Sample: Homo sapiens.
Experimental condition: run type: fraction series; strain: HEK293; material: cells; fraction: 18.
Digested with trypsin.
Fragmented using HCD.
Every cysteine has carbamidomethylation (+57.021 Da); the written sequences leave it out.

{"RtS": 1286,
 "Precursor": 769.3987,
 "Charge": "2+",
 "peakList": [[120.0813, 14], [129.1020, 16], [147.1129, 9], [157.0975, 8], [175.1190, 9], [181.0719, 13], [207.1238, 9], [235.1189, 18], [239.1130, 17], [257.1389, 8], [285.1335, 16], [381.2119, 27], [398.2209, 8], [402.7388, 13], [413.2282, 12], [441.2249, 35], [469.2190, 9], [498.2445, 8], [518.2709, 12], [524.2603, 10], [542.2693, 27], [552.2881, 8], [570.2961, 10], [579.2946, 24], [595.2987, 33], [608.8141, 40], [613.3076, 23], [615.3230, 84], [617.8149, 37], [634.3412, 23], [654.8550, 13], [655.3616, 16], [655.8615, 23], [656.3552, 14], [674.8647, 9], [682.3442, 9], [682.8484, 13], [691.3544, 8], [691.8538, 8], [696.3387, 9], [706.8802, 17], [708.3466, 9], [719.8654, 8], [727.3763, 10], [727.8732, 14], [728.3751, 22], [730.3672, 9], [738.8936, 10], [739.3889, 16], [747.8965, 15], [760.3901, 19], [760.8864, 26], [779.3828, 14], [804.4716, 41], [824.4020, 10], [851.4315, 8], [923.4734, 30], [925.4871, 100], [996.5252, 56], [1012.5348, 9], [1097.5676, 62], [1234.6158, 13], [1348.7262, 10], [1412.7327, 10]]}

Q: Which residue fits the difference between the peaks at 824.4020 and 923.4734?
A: Subtraction gives 99.0714, which matches the residue mass of valine (V) (99.0684).

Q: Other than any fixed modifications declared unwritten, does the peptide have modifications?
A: Yes, the peptide bears carbamylation on the N-terminus.

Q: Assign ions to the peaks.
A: 147.11: y1 | 381.21: y3 | 518.27: y4 | 615.32: y5 | 925.49: y8 | 996.53: y9 | 1097.57: y10 | 1234.62: y11 | 617.81: y11 2+ | 691.35: y12 2+ | 157.10: b1 | 441.22: b3 | 542.27: b4 | 613.31: b5 | 824.40: b7 | 923.47: b8 | 579.29: b10 2+ | 696.34: b12 2+ | 608.81: y11-H2O 2+ | 682.34: y12-H2O 2+ | 682.85: y12-NH3 2+ | 524.26: b4-H2O | 595.30: b5-H2O | 570.30: b10-H2O 2+ | 129.10: a1 | 413.23: a3 | 760.39: p-H2O 2+ | 760.89: p-NH3 2+ | 207.12: internal-PH-CO | 235.12: internal-PH | 239.11: internal-HT | 257.14: internal-FH-CO | 285.13: internal-FH | 469.22: internal-PHYA | 708.35: internal-PNVPHY | 120.08: imm(F) | 691.85: y12 2+ isotope

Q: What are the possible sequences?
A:
1) (carb)-LFHTAPNVPHYAK	secure

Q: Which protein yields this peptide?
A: Methionine aminopeptidase 1 (METAP1, P53582), residues 299 to 311.